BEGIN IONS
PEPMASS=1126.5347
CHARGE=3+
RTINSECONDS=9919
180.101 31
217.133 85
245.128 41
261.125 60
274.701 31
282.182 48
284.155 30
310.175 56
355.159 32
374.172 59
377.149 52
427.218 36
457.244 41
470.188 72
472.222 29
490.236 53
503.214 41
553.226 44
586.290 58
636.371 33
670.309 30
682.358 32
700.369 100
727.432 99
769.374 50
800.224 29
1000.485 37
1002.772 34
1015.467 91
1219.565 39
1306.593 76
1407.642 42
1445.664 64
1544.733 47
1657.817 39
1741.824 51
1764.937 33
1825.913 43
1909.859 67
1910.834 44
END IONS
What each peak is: 310.175 [y2 +YK] | 457.244 [y3 +F] | 586.290 [y4 +E] | 1015.467 [y9] | 1219.565 [y11 +GF] | 1306.593 [y12 +S] | 1407.642 [y13 +T] | 1909.859 [y17] | 261.125 [b2 +IM[+15.9949]] | 490.236 [b5 +TGA] | 700.369 [b7 +PI] | 472.222 [b5-H2O] | 636.371 [b7-CH4SO] | 682.358 [b7-H2O] | 282.182 [internal API] | 355.159 [internal PEGA] | 374.172 [internal PFE] | 377.149 [internal M[+15.9949]TGA] | 470.188 [internal PEGAD] | 503.214 [internal PFEE]
Hits:
1. IM[+15.9949]TGAPIPEGADTVVPFEETSGFGSDAVEFYK | high
Formula: C152H225N33O52S | Calculated mass: 3376.5697 Da | Precursor error: +3.7 ppm | Explained intensity: 55% | Backbone bonds with an ion: 11 of 31 | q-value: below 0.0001 | Residues the ladder does not order: I1-M2, T3-A5, P6-I7, P8-V15, P16-E19, G22-F23, G24-V28, Y31-K32

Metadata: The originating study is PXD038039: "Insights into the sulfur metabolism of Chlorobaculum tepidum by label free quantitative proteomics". The biological source of the sample is Chlorobaculum tepidum TLS. The sample: material: whole cell lysate; time: 20 hours post incubation. Digestion: trypsin. For these spectra the fragmentation method was HCD.